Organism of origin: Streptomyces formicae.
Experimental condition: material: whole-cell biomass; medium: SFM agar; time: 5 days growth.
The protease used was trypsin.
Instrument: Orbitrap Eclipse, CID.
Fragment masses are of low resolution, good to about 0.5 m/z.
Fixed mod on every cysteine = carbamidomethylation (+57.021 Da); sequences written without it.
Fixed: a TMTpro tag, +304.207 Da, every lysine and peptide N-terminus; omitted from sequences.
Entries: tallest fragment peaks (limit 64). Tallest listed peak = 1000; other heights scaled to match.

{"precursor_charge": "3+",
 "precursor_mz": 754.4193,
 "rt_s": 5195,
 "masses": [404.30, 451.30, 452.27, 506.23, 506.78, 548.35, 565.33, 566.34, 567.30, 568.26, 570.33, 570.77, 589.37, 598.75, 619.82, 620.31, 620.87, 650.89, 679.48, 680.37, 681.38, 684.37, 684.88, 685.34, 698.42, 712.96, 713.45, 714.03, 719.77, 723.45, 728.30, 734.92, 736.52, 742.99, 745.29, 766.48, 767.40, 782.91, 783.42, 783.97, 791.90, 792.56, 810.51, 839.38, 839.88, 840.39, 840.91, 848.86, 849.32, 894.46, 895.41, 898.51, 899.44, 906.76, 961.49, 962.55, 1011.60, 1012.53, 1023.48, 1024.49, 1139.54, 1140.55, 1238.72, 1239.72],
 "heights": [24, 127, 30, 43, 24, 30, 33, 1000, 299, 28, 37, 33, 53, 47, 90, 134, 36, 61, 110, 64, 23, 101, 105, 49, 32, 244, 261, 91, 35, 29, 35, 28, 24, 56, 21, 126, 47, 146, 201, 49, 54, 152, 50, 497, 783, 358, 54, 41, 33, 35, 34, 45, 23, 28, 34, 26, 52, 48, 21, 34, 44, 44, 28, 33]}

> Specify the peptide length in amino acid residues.
Number of residues: 16.

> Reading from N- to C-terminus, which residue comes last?
Lysine, symbol K.

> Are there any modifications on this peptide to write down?
No modifications to list.

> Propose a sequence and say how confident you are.
* GGQGFFLQVEGASIDK	very high

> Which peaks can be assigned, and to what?
mz,ion
566.34,y2
839.88,b14-H2O++
567.30,y2 isotope
712.96,b11++
782.91,b13-H2O++
620.31,b9++
451.30,y1
766.48,y4
679.48,y3
684.37,b10++
680.37,y3 isotope
791.90,b13++
1011.60,b7
767.40,y4 isotope
898.51,b6
1139.54,b8
570.33,b8++
894.46,y6
548.35,y2-H2O
452.27,y1 isotope
1238.72,b9
899.44,b6 isotope
1023.48,y7